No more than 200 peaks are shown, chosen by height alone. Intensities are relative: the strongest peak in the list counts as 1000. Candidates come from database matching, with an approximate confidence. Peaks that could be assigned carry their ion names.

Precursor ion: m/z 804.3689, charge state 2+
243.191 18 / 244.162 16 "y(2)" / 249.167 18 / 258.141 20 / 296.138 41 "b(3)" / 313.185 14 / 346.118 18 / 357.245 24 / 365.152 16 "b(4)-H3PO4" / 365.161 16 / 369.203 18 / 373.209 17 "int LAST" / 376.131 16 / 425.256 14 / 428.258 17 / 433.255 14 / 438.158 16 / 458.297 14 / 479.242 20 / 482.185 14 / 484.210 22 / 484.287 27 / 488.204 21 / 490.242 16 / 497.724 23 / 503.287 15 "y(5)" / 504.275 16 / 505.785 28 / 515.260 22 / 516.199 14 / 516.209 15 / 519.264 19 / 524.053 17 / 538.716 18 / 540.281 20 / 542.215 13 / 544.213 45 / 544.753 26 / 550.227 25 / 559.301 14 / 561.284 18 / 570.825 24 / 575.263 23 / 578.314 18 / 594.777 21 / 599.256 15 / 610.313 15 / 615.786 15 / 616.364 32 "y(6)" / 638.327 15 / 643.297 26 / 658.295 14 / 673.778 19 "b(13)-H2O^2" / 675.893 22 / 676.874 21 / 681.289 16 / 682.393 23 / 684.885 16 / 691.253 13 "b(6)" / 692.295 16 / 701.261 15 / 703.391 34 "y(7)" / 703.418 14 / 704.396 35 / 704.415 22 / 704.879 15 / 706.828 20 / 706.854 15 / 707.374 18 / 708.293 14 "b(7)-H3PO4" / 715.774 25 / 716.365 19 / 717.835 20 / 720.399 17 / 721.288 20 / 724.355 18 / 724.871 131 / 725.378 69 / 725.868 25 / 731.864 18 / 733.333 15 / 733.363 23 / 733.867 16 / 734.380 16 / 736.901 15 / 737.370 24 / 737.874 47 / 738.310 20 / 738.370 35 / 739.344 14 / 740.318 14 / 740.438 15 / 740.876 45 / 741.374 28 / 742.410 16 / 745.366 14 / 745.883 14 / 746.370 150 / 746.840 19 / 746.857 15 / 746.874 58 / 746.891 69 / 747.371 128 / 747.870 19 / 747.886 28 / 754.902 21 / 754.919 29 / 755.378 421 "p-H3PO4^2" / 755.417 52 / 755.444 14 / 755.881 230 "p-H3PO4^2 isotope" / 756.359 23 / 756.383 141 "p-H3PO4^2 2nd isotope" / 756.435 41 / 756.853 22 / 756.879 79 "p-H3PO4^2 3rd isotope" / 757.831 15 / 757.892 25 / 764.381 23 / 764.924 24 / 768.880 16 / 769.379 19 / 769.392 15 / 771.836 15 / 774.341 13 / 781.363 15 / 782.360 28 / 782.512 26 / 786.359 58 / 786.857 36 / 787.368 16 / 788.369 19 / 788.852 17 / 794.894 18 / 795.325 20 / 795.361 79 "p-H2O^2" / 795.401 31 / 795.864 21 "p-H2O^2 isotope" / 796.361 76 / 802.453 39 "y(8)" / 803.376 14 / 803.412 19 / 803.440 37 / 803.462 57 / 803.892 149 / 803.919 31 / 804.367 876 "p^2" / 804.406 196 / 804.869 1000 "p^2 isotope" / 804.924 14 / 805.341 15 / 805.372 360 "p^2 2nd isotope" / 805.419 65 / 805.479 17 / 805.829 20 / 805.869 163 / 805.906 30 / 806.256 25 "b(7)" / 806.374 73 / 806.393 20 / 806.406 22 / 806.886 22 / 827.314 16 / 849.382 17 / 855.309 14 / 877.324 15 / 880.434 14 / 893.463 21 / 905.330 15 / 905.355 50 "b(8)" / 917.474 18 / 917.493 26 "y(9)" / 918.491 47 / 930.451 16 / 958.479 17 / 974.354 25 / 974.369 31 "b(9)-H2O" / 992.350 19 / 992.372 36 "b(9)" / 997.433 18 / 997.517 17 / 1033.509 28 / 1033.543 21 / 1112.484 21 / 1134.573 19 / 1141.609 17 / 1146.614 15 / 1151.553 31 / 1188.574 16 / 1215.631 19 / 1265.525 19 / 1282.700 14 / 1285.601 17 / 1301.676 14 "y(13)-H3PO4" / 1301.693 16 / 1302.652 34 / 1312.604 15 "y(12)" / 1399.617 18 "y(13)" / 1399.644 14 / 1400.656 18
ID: HASS[+79.9663]LDDVSLASTPK, less likely; or HAS[+79.9663]SLDDVSLASTPK, less likely
Measured neutral mass: 1606.723 Da

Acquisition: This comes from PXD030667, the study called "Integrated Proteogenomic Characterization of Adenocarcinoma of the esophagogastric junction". The sample was prepared from Homo sapiens. The protease here was trypsin. The experiment used autoflex as its mass spectrometer.